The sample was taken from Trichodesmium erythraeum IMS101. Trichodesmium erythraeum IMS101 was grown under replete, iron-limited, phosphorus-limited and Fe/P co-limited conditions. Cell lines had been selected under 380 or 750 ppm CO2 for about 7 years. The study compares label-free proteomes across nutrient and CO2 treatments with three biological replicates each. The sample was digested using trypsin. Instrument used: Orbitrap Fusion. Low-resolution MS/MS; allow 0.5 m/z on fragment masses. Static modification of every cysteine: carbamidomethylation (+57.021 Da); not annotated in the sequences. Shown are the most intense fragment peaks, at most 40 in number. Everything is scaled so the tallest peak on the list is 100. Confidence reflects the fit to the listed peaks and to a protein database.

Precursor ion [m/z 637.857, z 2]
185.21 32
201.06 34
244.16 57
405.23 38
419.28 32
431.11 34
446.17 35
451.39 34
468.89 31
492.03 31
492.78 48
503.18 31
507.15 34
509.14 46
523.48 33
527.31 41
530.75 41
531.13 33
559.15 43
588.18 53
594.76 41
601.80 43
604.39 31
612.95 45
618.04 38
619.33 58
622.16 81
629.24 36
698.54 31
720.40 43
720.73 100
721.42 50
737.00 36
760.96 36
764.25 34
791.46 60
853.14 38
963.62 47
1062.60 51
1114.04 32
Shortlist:
#1 LVVTAATSTNAAR (prob. 0.99)
Elemental formula: C53H95N17O19; Theoretical neutral mass: 1273.6990 Da; Intensity explained: 19%; From protein: ABC-type branched-chain amino acid transport system, periplasmic component (Tery_1452, Q115T2); Residues: 297-309; Observed mass: 1273.699 Da; Stretches of unproven order: L1-V2, T4-A5, S8-R13
Peak labels: 185.21 = a2 | 619.33 = y6 | 629.24 = precursor-H2O++ | 720.40 = y7 | 791.46 = y8 | 963.62 = y10 | 1062.60 = y11